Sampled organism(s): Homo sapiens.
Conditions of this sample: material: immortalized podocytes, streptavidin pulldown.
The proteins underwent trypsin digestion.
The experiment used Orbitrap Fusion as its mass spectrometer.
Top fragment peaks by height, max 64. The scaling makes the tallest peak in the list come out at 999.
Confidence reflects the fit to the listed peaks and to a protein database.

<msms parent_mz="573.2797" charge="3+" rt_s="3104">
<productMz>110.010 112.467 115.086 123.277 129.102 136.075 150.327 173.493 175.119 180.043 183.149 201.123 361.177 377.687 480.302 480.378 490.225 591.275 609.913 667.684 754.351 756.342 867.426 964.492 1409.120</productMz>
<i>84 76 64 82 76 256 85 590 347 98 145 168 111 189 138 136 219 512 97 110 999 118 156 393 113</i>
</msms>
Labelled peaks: 175.119 y1; 361.177 y3; 490.225 y4; 591.275 y5; 867.426 y7; 754.351 b8; 377.687 b8^2; 964.492 b10; 136.075 immonium Y
Potential peptides:
1. GGNRPNTGPLYTEADR - 90%
Calculated mass: 1716.8180 Da
Mass error: -0.4 ppm
Cleavages seen: 7 of 15
Taxon: Homo sapiens